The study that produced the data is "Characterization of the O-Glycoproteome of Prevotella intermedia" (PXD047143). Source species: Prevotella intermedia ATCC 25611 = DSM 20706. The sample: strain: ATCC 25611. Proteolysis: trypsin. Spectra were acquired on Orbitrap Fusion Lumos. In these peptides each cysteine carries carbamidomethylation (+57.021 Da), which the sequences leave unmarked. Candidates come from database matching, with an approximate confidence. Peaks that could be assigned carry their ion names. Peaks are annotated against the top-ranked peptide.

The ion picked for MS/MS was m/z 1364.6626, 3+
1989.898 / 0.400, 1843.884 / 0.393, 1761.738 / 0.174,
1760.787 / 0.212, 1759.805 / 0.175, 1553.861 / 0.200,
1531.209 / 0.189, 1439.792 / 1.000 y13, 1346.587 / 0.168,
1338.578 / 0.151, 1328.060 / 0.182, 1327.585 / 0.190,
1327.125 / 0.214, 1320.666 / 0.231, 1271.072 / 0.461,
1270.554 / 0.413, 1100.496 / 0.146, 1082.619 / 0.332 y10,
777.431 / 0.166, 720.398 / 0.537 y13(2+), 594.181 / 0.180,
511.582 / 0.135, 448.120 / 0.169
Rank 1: NFLEGEPYSTIEQTYEM[+15.9949]YSQILPM[+15.9949]LPLANINELAK 0.60
Precursor neutral mass: 4090.966 Da